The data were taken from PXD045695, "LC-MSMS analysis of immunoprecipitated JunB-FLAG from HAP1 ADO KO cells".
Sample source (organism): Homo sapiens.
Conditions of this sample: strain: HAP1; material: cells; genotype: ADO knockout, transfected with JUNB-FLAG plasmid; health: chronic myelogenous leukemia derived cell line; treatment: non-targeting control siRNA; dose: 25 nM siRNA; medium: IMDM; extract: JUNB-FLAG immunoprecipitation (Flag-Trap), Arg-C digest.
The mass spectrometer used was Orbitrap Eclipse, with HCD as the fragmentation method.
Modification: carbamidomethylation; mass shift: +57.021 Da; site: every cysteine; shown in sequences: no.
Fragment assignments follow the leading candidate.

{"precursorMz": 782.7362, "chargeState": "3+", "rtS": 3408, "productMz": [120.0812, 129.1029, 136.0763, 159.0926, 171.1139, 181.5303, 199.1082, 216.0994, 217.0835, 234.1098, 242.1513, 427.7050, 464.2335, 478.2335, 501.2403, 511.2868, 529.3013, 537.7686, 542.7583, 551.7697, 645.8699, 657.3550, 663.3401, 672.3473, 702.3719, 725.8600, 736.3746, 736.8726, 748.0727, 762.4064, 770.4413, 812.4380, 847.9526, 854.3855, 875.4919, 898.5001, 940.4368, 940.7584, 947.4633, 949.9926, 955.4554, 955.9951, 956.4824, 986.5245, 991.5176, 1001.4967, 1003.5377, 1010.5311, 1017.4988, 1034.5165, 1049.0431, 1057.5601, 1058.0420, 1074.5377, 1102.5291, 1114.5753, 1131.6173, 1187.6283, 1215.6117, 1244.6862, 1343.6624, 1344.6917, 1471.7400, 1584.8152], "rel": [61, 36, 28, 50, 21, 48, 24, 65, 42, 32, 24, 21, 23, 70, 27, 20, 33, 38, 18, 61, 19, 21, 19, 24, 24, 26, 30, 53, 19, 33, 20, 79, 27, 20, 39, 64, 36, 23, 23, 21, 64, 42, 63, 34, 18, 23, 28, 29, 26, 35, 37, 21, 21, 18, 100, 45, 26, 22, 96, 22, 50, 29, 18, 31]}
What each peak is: y_2 at 234.11, y_7 at 762.41, y_8 at 875.49, y_9 at 1003.54, y_10 at 1131.62, y_11 at 1244.69, y_18++ at 1074.54, b_2 at 199.11, b_8 at 955.46, b_8++ at 478.23, b_9 at 1102.53, b_9++ at 551.77, b_10 at 1215.61, b_11 at 1343.66, b_11++ at 672.35, b_12 at 1471.74, b_12++ at 736.37, b_13 at 1584.82, b_16++ at 949.99, y_2-H2O at 216.10, y_2-NH3 at 217.08, y_9-NH3 at 986.52, y_10-NH3 at 1114.58, b_9-H2O++ at 542.76, b_11-H2O++ at 663.34, b_14-H2O++ at 847.95, b_17-H2O++ at 991.52, a_2 at 171.11, int(IQ) at 242.15, imm. F at 120.08, b_12++ M+1 at 736.87
Proposed peptide: TPEDERNLFIQQIKEGTLQS, probability 0.90
Theoretical neutral mass: 2345.1863 Da; Backbone bonds with an ion: 9 of 19; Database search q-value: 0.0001; Taxon: Homo sapiens; Neutral mass: 2345.187 Da; Stretches of unproven order: T1-P2, E3-L8, K14-G16, T17-L18, Q19-S20